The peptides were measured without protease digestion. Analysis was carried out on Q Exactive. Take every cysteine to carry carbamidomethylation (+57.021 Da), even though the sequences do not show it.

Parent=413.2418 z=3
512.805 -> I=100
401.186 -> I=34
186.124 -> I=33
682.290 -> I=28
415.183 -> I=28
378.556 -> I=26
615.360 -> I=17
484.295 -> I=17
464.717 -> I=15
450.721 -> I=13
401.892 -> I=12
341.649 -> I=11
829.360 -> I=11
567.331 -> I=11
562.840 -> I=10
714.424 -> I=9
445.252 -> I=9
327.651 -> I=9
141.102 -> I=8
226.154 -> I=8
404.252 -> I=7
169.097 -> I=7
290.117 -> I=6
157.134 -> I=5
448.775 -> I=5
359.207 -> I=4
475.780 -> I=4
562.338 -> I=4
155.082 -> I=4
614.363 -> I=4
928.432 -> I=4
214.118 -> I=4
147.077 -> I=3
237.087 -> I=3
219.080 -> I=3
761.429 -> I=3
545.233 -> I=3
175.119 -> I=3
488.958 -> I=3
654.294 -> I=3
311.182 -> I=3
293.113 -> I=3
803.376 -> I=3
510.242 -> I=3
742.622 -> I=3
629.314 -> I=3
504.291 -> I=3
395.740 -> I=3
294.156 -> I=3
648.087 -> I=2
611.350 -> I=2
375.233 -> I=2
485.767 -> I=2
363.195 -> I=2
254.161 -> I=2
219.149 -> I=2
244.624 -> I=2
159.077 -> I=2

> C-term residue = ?
It is glutamine (Q).

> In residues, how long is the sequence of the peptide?
It contains 12 residues.

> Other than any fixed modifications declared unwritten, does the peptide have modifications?
None to report.

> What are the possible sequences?
NVGPRVGLARAQ, probability 99%

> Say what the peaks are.
y(1) at 147.08, a(2) at 186.12, b(2) at 214.12, internal GPR at 311.18, y(4) at 445.25, y(9)-NH3 2+ at 475.78, y(9) 2+ at 484.30, y(10)-NH3 2+ at 504.29, y(10) 2+ at 512.81, y(11) 2+ at 562.34, y(6) at 615.36, y(7) at 714.42

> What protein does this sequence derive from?
Napsin-A (Napsa, O09043, Mus musculus), residues 386 to 397.

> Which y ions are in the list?
y1, y4, y6, y7, y9, y10 and y11.

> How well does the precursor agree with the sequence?
With a calculated m/z of 413.2423, the error comes to -1.2 ppm.

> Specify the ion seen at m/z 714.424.
m/z: 714.424 | Ion: y(7) | Description: the last 7 residues (VGLARAQ), charge 1+